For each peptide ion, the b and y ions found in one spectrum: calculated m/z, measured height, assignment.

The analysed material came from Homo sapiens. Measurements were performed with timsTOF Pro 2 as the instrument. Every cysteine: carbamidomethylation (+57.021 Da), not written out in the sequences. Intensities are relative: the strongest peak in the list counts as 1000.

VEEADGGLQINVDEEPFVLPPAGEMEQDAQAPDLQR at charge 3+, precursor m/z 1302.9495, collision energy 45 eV
(628.341; 654) y(5)+, (699.378; 431) y(6)+, (926.928; 1000) y(17)++,
(983.470; 469) y(18)++, (1012.495; 204) b(10)+, (1155.065; 427) y(21)++,
(1341.621; 521) y(24)++, (1469.675; 403) b(14)+

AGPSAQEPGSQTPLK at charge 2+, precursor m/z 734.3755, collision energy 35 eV
(260.197; 1000) y(2)+, (357.250; 883) y(3)+, (384.188; 891) b(5)+,
(512.246; 482) b(6)+, (641.289; 803) b(7)+, (827.462; 394) y(8)+,
(956.505; 759) y(9)+, (1010.454; 496) b(11)+, (1084.563; 927) y(10)+

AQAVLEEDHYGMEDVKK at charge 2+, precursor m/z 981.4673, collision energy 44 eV
(374.276; 715) y(3)+, (489.303; 626) y(4)+, (856.405; 500) b(8)+,
(1106.530; 1000) y(9)+, (1156.527; 335) b(10)+, (1588.658; 652) b(14)+,
(1592.726; 316) y(13)+, (1687.727; 133) b(15)+

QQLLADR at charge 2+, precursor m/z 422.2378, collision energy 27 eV
(361.183; 818) y(3)+, (474.267; 1000) y(4)+, (554.330; 426) b(5)+,
(587.351; 582) y(5)+, (669.357; 218) b(6)+, (715.410; 411) y(6)+

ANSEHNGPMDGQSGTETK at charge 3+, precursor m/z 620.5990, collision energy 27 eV
(375.685; 1000) y(7)++, (404.196; 813) y(8)++, (469.693; 567) b(9)++,
(575.756; 987) y(11)++, (622.304; 967) y(6)+, (710.285; 313) b(7)+,
(750.363; 720) y(7)+, (807.338; 520) b(8)+, (837.855; 993) y(16)++,
(922.411; 700) y(9)+, (938.378; 493) b(9)+

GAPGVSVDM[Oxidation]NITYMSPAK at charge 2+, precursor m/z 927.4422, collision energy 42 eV
(283.140; 1000) b(4)+, (315.203; 737) y(3)+, (382.208; 956) b(5)+,
(402.235; 839) y(4)+, (469.241; 963) b(6)+, (533.275; 817) y(5)+,
(568.309; 343) b(7)+, (683.336; 518) b(8)+, (696.339; 285) y(6)+,
(797.386; 299) y(7)+, (830.371; 613) b(9)+, (910.470; 643) y(8)+,
(1024.513; 774) y(9)+, (1057.498; 569) b(11)+, (1171.549; 307) y(10)+,
(1286.576; 664) y(11)+, (1321.609; 511) b(13)+, (1385.644; 489) y(12)+,
(1472.676; 643) y(13)+

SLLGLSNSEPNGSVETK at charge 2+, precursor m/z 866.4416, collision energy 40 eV
(248.160; 1000) y(2)+, (314.207; 841) b(3)+, (371.229; 492) b(4)+,
(377.203; 614) y(3)+, (476.271; 561) y(4)+, (484.313; 577) b(5)+,
(571.345; 434) b(6)+, (685.388; 810) b(7)+, (734.368; 471) y(7)+,
(831.421; 894) y(8)+, (901.463; 349) b(9)+, (960.463; 201) y(9)+,
(1047.495; 593) y(10)+, (1112.558; 312) b(11)+, (1161.538; 376) y(11)+,
(1248.570; 608) y(12)+, (1418.676; 360) y(14)+

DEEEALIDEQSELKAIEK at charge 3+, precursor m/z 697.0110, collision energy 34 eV
(587.819; 785) y(10)++, (758.417; 668) y(13)++, (915.394; 398) b(8)+,
(917.530; 287) y(8)+, (971.960; 812) b(17)++, (1044.437; 569) b(9)+,
(1045.589; 403) y(9)+, (1172.495; 674) b(10)+, (1174.631; 1000) y(10)+

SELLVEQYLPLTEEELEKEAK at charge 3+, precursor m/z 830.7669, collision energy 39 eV
(217.082; 389) b(2)+, (330.166; 1000) b(3)+, (443.250; 571) b(4)+,
(475.287; 449) y(4)+, (552.775; 340) y(9)++, (603.298; 522) y(10)++,
(604.330; 530) y(5)+, (671.361; 526) b(6)+, (708.367; 530) y(12)++,
(717.414; 425) y(6)+, (764.909; 312) y(13)++, (799.420; 539) b(7)+,
(846.441; 530) y(14)++, (846.457; 186) y(7)+, (910.470; 344) y(15)++,
(962.483; 174) b(8)+, (974.991; 546) y(16)++, (975.499; 567) y(8)+,
(1024.525; 656) y(17)++, (1081.067; 526) y(18)++, (1104.542; 251) y(9)+,
(1137.609; 376) y(19)++, (1205.590; 166) y(10)+, (1415.726; 275) y(12)+,
(1528.810; 105) y(13)+

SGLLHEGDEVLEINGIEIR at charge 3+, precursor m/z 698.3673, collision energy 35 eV
(288.203; 778) y(2)+, (417.246; 904) y(3)+, (469.714; 948) b(9)++,
(530.330; 844) y(4)+, (587.351; 696) y(5)+, (640.312; 852) b(12)++,
(701.394; 600) y(6)+, (793.407; 771) y(14)++, (814.478; 341) y(7)+,
(938.421; 437) b(9)+, (943.521; 444) y(8)+, (1037.490; 652) b(10)+,
(1056.605; 1000) y(9)+, (1150.574; 867) b(11)+, (1279.616; 467) b(12)+

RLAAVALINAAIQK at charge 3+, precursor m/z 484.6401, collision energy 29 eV
(275.171; 314) y(2)+, (412.267; 364) b(4)+, (459.293; 381) y(4)+,
(511.335; 503) b(5)+, (530.330; 460) y(5)+, (582.372; 1000) b(6)+,
(644.373; 354) y(6)+, (695.456; 580) b(7)+, (757.457; 447) y(7)+,
(922.583; 331) b(9)+

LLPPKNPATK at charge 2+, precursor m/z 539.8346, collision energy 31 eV
(416.250; 873) y(4)+, (530.293; 754) y(5)+, (658.388; 802) y(6)+,
(755.441; 738) y(7)+, (852.494; 1000) y(8)+